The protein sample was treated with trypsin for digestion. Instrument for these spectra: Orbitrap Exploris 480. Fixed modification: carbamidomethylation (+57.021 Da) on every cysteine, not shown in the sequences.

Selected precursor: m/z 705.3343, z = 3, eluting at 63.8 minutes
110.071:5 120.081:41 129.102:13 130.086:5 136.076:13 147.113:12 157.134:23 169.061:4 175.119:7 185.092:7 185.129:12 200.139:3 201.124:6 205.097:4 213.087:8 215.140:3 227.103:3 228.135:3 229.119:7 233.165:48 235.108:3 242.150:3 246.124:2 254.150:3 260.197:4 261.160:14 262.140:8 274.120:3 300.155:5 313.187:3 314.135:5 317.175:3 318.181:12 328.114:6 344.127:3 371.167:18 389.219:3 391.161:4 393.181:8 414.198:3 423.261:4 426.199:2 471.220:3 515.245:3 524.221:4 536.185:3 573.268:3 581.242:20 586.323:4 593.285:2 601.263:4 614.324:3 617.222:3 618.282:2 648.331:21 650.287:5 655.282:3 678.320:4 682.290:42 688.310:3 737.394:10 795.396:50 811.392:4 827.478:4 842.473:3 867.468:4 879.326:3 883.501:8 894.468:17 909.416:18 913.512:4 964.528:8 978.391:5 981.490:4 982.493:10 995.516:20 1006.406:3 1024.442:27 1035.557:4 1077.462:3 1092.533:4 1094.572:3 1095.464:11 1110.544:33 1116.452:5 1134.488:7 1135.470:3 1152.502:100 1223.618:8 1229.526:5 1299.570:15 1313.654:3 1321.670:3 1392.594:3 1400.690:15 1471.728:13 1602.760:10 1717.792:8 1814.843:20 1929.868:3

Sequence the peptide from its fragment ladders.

The precursor at m/z 705.3343, charge 3+, has a neutral mass of 2112.981 Da.

y series, C-terminal residue first, counted from water plus a proton (19.018):
y1 147.113: +128.095 = K
y2 260.197: +113.084 = L/I
y3 423.261: +163.064 = Y
y4 586.323: +163.062 = Y
y? 964.528: +378.205 = a stretch of undetermined residues
y? 1035.557: +71.029 = A
y? 1313.654: +278.097 = a mass that would fit D + Y, or F + M
y? 1400.690: +87.036 = S
y? 1471.728: +71.038 = A
y? 1602.760: +131.032 = M
y? 1717.792: +115.032 = D
y? 1814.843: +97.051 = P
y? 1929.868: +115.025 = D
Last y -> MH+ (whole peptide): 184.12 = a mass that would fit A + L/I

b series (read from the N-terminus; start 1.007, a proton):
b2 185.129: +184.122 = a mass that would fit A + L/I
b3 300.155: +115.026 = D

That gives (184.122 Da)DPDMAS(278.097 Da)A(378.205 Da)YYLK; these steps do not settle the rest. L is written for L/I.

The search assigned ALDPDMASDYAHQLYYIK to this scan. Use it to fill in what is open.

- AL: calculated 184.121, observed 184.122
- DY: calculated 278.090, observed 278.097
- HQL: calculated 378.202, observed 378.205
Whole peptide: calculated 2112.983 Da, measured 2112.981.

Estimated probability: 0.99
Marked peaks: 147.113 -> y1+, 260.197 -> y2+, 423.261 -> y3+, 586.323 -> y4+, 964.528 -> y7+, 1035.557 -> y8+, 1313.654 -> y10+, 1400.690 -> y11+, 1471.728 -> y12+, 1602.760 -> y13+, 1717.792 -> y14+, 1814.843 -> y15+, 1929.868 -> y16+, 185.129 -> b2+, 300.155 -> b3+, 129.102 -> y1-H2O+, 130.086 -> y1-NH3+, 648.331 -> y10-H2O++, 157.134 -> a2+, 328.114 -> DPD internal, 344.127 -> PDM internal, 617.222 -> PDMASD internal, 110.071 -> imm(H), 136.076 -> imm(Y)